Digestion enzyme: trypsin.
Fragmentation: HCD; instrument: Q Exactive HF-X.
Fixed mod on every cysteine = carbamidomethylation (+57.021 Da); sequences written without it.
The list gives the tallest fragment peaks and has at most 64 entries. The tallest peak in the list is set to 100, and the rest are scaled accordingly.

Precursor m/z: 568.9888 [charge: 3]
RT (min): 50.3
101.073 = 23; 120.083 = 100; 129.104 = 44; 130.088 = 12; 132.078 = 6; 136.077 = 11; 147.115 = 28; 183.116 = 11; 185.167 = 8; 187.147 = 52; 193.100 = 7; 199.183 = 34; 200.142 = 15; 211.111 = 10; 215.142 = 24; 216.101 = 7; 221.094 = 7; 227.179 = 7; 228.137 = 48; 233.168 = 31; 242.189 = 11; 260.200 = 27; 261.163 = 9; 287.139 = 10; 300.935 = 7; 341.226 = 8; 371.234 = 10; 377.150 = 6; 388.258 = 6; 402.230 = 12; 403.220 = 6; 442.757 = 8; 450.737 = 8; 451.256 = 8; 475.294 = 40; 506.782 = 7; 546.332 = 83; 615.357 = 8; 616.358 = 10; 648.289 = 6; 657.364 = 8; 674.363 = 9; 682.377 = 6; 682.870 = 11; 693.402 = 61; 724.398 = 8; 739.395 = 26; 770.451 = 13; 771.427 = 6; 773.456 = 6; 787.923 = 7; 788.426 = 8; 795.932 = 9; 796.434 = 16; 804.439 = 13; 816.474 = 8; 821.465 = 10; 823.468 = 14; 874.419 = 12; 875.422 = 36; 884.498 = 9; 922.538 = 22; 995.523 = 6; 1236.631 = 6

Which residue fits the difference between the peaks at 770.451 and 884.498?
The separation is 114.047, consistent with asparagine (N) at residue mass 114.043.

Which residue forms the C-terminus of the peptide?
Residue: lysine (K).

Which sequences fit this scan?
INLKETANQFASQLK, 99%

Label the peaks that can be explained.
101.073 → imm Q
120.083 → imm F
129.104 → y1-H2O+
130.088 → y1-NH3+
147.115 → y1+
200.142 → a2+
211.111 → b2-NH3+
216.101 → int(SQ)
228.137 → b2+
242.189 → y2-H2O+
260.200 → y2+
287.139 → int(TAN)
341.226 → b3+
371.234 → y3-NH3+
388.258 → y3+
402.230 → y7-H2O++
475.294 → y4+
506.782 → b9++
546.332 → y5+
674.363 → y12-NH3++
682.870 → y12++
693.402 → y6+
770.451 → b7+
787.923 → y14-NH3++
788.426 → y14-NH3++ isotope
796.434 → y14++
804.439 → y7-NH3+
821.465 → y7+
884.498 → b8+
995.523 → b9-NH3+
1236.631 → y11+

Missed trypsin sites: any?
Total missed: 1 (after K4).

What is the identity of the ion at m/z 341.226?
The signal at m/z 341.226 is annotated b3+: the first 3 residues (INL), charge 1+.

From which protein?
YtxH domain-containing protein (RAK27_06805, A0AAW9K207, Carnobacterium maltaromaticum), residues 75 to 89.